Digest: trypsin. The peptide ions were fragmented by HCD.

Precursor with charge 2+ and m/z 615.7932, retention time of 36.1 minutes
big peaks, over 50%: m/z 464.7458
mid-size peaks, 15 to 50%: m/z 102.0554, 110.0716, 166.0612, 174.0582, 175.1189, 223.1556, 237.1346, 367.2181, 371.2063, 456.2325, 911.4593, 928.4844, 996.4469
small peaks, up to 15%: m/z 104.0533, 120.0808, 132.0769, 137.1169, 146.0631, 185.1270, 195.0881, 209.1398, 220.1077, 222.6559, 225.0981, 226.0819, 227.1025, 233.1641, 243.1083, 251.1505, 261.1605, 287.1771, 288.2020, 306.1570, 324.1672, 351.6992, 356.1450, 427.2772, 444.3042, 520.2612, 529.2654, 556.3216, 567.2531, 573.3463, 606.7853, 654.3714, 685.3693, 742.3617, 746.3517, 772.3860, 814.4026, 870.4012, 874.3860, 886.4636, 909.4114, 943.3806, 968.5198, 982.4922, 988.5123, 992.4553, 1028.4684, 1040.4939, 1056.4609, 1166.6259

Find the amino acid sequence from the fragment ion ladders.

Neutral precursor mass: 1229.572 Da, from m/z 615.7932 at charge 2+.

The y-ion series, read from the C-terminus, with a start of 19.018 (water plus a proton):
y1 175.1189: +156.1011 = R
y2 288.2020: +113.0831 = L/I
y3 444.3042: +156.1022 = R
y4 573.3463: +129.0421 = E
y ion 928.4844: +355.1381 = a stretch that the mass alone does not identify
MH+ - last y ion: 302.09 = a stretch that the mass alone does not identify

Starting from a proton (1.007), the b series reads from the N-terminus:
b1 174.0582: +173.0509 = M with the terminal +42.01
b ion 943.3806: +769.3224 = a stretch that the mass alone does not identify
b ion 1056.4609: +113.0803 = L/I
Delta mass, final b ion to full peptide (MH+ minus water): 156.11 = R

From b 174.0582, y 928.4844 and the neutral mass: 129.04 = E

Reading, N- to C-terminus: [+42.0106]-ME<gap 355.1381>ERLR (unresolved stretches are given as masses). Leu and Ile weigh the same, so both are written L.

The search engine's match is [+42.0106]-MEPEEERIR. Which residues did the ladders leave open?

355.1381: PEE, 355.138 by calculation
The whole peptide comes to 1229.571 Da, against 1229.572 measured.

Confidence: very high, 99%
Peaks accounted for: y1 175.1189, y2 288.2020, y3 444.3042, y4 573.3463, y4^2 287.1771, y5^2 351.6992, y7 928.4844, y7^2 464.7458, y8^2 529.2654, b1 174.0582, b7 943.3806, b8 1056.4609, y3-17 427.2772, y4-17 556.3216, y5-17 685.3693, y6-17 814.4026, y7-17 911.4593, y7-17^2 456.2325, y8-17 1040.4939, y8-18^2 520.2612, a1 146.0631, a8 1028.4684, parent-18^2 606.7853, int. EP 227.1025, int. EPE 356.1450, imm. E 102.0554, imm. M 104.0533